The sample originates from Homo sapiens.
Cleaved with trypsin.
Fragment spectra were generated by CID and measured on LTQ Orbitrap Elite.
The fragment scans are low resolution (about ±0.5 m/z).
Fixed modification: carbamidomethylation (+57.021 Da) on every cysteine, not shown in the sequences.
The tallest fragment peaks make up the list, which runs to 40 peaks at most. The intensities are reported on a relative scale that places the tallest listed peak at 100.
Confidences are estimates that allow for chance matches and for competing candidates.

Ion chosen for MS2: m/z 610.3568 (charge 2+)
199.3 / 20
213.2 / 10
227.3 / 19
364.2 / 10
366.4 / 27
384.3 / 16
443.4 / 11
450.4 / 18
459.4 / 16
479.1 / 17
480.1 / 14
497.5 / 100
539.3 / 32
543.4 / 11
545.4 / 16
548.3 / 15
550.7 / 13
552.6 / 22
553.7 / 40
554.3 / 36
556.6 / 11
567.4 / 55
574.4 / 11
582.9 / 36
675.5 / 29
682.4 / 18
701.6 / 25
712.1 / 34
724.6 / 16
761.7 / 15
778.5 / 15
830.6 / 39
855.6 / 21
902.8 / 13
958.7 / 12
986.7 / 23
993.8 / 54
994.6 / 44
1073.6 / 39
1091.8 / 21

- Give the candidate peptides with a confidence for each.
  LLYERPTLSK
Match probability: 99%

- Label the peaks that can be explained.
  199.3 = a2+ | 227.3 = b2+ | 497.5 = y8++ | 545.4 = y5+ | 675.5 = b5+ | 701.6 = y6+ | 830.6 = y7+ | 855.6 = b7-H2O+ | 958.7 = a8+ | 986.7 = b8+ | 993.8 = y8+ | 1073.6 = b9+

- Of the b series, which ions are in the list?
  b2, b5, b8 and b9.

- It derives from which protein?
  Biotinidase (BTD, P43251), residues 426 to 435.